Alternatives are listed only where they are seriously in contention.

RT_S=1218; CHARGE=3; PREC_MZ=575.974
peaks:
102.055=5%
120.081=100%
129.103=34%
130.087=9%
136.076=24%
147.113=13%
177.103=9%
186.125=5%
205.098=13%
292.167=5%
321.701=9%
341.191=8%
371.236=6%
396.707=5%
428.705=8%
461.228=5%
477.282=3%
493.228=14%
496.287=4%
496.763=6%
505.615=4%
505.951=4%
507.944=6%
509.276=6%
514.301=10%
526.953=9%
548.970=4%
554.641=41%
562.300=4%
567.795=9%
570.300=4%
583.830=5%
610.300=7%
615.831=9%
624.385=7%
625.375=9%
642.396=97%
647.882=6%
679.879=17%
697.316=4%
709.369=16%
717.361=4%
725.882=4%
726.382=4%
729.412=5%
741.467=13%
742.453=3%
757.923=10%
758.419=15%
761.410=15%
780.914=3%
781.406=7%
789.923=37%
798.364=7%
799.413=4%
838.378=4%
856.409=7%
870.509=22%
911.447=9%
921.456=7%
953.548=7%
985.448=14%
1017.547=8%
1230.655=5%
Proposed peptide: FGYKNVM[+15.9949]EVPRLEK (99%)
Modifications: oxidation on M7 | Elemental formula: C78H124N20O22S | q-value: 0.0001 | From protein: Large ribosomal subunit protein uL5 (rplE, A0A1M6G908) | Neutral mass: 1724.900 Da | Order taken from the database: P10-L12
Fragment matches: imm(E) at 102.06 | imm(F) at 120.08 | y1-H2O at 129.10 | y1-NH3 at 130.09 | imm(Y) at 136.08 | y1 at 147.11 | a2 at 177.10 | b2 at 205.10 | internal YK at 292.17 | y5(2+) at 321.70 | y6(2+) at 371.24 | b7(2+) at 428.71 | b8(2+) at 493.23 | internal PRLE at 496.29 | y12(3+) at 507.94 | y8(2+) at 509.28 | y13(3+) at 526.95 | precursor-CH4SO(3+) at 554.64 | precursor-NH3(3+) at 570.30 | y10-CH4SO(2+) at 583.83 | b5 at 610.30 | y10(2+) at 615.83 | y5-H2O at 624.39 | y5-NH3 at 625.38 | y5 at 642.40 | y11-CH4SO(2+) at 647.88 | y11(2+) at 679.88 | b6 at 709.37 | b12(2+) at 725.88 | b12(2+) isotope at 726.38 | y12-CH4SO(2+) at 729.41 | y6 at 741.47 | y13-CH4SO(2+) at 757.92 | y13-CH4SO(2+) isotope at 758.42 | y12(2+) at 761.41 | y13-H2O(2+) at 780.91 | y13(2+) at 789.92 | b7 at 856.41 | y7 at 870.51 | b8-CH4SO at 921.46 | y8-CH4SO at 953.55 | b8 at 985.45 | y8 at 1017.55 | y10 at 1230.66

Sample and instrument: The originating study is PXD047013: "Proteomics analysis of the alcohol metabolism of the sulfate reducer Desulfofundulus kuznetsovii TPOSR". The sample originates from Desulfofundulus sp. TPOSR. The sample: strain: TPOSR (DSM 110707); genome: GCF_011393055.1; material: cells; treatment: lactate (20 mM) as electron donor; time: mid-exponential phase. Proteins were subjected to digestion with trypsin. Fragmentation was carried out by HCD, with Orbitrap Exploris 480 as the instrument.